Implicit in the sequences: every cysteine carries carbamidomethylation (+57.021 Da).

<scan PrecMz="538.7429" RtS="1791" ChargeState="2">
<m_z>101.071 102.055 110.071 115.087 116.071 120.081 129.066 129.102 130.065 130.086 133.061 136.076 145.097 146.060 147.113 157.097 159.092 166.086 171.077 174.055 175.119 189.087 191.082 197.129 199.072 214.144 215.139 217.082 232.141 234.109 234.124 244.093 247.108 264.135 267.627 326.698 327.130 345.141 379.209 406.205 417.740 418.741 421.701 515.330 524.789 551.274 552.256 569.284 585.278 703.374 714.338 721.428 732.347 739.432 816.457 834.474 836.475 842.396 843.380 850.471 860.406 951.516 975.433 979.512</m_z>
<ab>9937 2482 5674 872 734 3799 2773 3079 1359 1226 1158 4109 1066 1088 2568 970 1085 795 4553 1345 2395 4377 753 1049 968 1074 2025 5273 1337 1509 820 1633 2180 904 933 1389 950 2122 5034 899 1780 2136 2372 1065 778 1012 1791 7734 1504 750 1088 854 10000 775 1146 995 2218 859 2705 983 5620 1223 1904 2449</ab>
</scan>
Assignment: TDQYW[Trp->Kynurenin]GRF
Estimated probability: 90%
Mods: oxidation to kynurenine on W5 | Elemental formula: C49H65N13O15 | Calculated mass: 1075.4723 Da | Mass error: -1.0 ppm | Explained intensity: 50% | Protein: Cathepsin B (Ctsb, P10605) | Location: 332-339 | Organism: Mus musculus | Measured neutral mass: 1075.471 Da
Fragment matches: imm. Q = 101.071, imm. F = 120.081, imm. Y = 136.076, imm. W = 159.092, y1 = 166.086, a2 = 189.087, b2-H2O = 199.072, b2 = 217.082, internal DQ = 244.093, b3-H2O = 327.130, b3 = 345.141, y3 = 379.209, y4-H2O = 551.274, y4-NH3 = 552.256, y4 = 569.284, y5 = 732.347, y6-NH3 = 843.380, y6 = 860.406, y7 = 975.433

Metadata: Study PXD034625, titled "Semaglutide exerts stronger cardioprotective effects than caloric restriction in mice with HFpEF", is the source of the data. Sample species: Mus musculus. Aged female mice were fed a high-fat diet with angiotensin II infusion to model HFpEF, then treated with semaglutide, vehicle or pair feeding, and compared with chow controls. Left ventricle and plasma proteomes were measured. The sample: material: blood plasma. The peptides come from proteins digested with trypsin. Which fragmentation method? HCD.